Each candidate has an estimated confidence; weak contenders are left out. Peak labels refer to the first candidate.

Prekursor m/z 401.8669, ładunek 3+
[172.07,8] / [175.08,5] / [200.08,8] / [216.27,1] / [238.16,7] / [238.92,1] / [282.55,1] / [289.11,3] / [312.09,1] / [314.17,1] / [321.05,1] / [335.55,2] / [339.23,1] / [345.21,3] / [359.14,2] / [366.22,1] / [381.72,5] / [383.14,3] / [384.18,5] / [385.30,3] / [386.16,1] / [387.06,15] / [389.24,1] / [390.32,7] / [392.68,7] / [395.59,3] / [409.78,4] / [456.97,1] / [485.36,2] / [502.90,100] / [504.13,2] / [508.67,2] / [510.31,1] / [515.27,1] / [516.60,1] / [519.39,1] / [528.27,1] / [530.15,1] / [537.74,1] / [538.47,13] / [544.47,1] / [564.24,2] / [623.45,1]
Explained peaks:
175.08 → y1 +R
238.16 → y4(2+) +SGR
345.21 → y6(2+) +VD
409.78 → y7(2+) +E
502.90 → y8(2+) +W
538.47 → y9(2+) +A
200.08 → b2 +(cam)-AA
172.07 → a2
Match: (cam)-AAWEVDSGRR
Estimated probability: 85%
Runners-up: something else (15%)
Molecular formula: C50H78N18O17 | Precursor mass error: -0.3 ppm | Bond coverage: 6 of 9 | Protein match: Medium-chain specific acyl-CoA dehydrogenase, mitochondrial (Acadm, P45952) | Species: Mus musculus | Measured neutral mass: 1202.579 Da | Order not fixed by the main ion series: V5-D6, S7-R9

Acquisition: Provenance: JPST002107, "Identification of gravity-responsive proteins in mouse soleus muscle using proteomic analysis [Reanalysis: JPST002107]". Taxonomy: Mus musculus. The proteins had been digested by trypsin. Instrument and fragmentation method: LTQ Orbitrap Elite, CID. Fragments were measured at unit resolution, so match them within 0.5 m/z.